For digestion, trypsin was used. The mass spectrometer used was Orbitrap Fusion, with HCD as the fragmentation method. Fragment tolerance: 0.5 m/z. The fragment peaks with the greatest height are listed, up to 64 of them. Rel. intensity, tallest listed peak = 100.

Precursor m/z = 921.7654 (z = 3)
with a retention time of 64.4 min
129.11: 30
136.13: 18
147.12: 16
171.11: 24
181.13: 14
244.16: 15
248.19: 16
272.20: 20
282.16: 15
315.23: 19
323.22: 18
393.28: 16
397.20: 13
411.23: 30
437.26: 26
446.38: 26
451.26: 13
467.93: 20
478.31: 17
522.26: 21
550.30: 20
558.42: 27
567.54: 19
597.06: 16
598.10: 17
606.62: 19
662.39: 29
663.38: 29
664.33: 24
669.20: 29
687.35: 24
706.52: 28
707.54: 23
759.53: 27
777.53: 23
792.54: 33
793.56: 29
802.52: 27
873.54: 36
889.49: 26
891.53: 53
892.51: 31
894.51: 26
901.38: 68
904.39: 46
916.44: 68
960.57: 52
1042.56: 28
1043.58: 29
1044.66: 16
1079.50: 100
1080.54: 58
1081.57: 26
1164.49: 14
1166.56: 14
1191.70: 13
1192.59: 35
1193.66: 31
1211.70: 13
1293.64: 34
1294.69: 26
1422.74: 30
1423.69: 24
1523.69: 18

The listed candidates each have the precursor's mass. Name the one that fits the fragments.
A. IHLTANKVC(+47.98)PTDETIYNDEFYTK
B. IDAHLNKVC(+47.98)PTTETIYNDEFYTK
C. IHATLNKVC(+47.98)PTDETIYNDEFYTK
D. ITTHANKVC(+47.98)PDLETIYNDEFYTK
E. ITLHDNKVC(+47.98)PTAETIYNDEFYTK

B, that is, IDAHLNKVC(+47.98)PTTETIYNDEFYTK.

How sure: high
Fragment ions: [(129.11, "y_1-18"), (136.13, "imm Y"), (147.12, "y_1"), (248.19, "y_2"), (272.20, "a_3"), (282.16, "b_3-18"), (393.28, "y_3-18"), (411.23, "y_3"), (437.26, "b_4"), (446.38, "b_8^2+"), (550.30, "b_5"), (558.42, "y_4"), (597.06, "y_9^2+"), (662.39, "b_12-18^2+"), (687.35, "y_5"), (777.53, "b_14-18^2+"), (792.54, "b_7"), (802.52, "y_6"), (873.54, "b_8-18 or b_22^3+"), (891.53, "b_8"), (892.51, "b_8 13C"), (916.44, "y_7"), (1042.56, "b_9"), (1079.50, "y_8"), (1080.54, "y_8 13C"), (1164.49, "y_19^2+"), (1192.59, "y_9"), (1193.66, "y_9 13C"), (1293.64, "y_10"), (1294.69, "y_10 13C"), (1422.74, "y_11"), (1423.69, "y_11 13C"), (1523.69, "y_12")]